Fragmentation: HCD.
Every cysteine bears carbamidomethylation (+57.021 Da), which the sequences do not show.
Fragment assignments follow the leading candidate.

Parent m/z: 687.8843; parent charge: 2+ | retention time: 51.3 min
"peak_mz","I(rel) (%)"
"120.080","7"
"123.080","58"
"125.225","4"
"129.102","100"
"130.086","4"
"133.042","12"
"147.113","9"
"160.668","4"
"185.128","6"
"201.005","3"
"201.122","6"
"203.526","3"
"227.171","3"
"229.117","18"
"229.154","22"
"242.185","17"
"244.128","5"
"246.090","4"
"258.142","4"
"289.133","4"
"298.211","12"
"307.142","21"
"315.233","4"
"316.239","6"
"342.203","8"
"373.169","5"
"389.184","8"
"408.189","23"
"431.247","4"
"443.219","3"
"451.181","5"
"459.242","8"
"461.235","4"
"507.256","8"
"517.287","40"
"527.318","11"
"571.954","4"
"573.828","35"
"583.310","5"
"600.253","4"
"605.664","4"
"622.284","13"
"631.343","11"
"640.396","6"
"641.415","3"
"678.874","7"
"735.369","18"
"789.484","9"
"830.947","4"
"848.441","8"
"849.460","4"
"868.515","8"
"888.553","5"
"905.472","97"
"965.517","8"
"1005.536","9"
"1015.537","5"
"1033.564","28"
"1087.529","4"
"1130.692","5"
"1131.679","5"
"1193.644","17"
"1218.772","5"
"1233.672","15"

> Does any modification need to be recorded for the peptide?
No modification to report.

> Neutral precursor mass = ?
Taking the proton mass 1.00728 off the m/z and then multiplying by 2 gives 1373.754 Da.

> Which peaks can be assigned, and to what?
ion	m/z
y1 +K	147.113
y2 +C	307.142
y3 +T	408.189
y4 +V	507.256
y5 +D	622.284
y6 +L	735.369
y7 +L	848.441
y8 +G	905.472
y9 +K	1033.564
y9^2+	517.287
y10^2+ +I	573.828
y11^2+ +D	631.343
b2 +LD	229.117
b3 +I	342.203
b5 +KG	527.318
b6 +L	640.396
b8 +LD	868.515
y1-H2O	129.102
y1-NH3	130.086
y2-H2O	289.133
a2	201.122
parent-H2O^2+	678.874
internal IK	242.185
imm(C(cam))	133.042

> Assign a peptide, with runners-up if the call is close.
LDIKGLLDVTCK
P(correct): 99%

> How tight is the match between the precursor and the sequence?
The calculated value is m/z 687.8867, and the resulting error is -3.5 ppm.